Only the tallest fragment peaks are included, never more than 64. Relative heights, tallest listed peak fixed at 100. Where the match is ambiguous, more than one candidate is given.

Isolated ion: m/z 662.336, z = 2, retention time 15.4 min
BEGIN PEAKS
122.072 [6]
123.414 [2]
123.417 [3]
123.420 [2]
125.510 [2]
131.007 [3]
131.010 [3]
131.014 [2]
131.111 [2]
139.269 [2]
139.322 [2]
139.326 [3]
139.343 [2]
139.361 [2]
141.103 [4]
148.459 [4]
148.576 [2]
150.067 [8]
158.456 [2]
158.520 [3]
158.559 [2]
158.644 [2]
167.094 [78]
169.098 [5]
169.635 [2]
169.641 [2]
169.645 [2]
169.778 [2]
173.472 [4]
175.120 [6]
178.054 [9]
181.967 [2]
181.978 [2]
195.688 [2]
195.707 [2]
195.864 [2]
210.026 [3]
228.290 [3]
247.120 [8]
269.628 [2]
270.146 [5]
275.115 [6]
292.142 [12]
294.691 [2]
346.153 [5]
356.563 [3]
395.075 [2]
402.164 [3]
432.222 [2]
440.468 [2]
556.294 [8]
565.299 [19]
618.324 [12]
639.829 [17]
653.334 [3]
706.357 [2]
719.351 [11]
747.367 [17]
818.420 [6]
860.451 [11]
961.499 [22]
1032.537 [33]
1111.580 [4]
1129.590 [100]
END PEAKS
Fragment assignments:
| m/z | ion |
|---|---|
| 175.120 | y1 +R |
| 432.222 | y3 +QE |
| 618.324 | y5 +SV |
| 747.367 | y6 +E |
| 860.451 | y7 +I |
| 961.499 | y8 +T |
| 1032.537 | y9 +A |
| 1129.590 | y10 +P |
| 565.299 | y10^2 |
| 292.142 | b2 +H(+57.02)P |
| 706.357 | b6 |
| 1111.580 | y10-18 |
| 556.294 | y10-18^2 |
| 167.094 | a1 |
| 653.334 | precursor-18^2 |
| 141.103 | int. PA-28 |
| 169.098 | int. PA |
| 270.146 | int. PAT |
Sequences that fit:
  H(+57.02)PATIESVQER, probability 50%
  (+57.02)-HPATIESVQER, probability 35%
From protein: Beta-ketoacyl-[acyl-carrier-protein] synthase III (fabH, Q1PYH3)
Location: 210-220

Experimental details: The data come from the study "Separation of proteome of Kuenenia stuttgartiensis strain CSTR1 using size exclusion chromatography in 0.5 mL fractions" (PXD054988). This one is from Candidatus Kuenenia stuttgartensis. Experimental condition: run type: fraction series; strain: CSTR1; material: cell extract; extract: size exclusion fraction F18 (0.5 mL); fraction: F18. Peptides were generated by digestion with trypsin. Note that the data were acquired on Orbitrap Fusion with HCD fragmentation.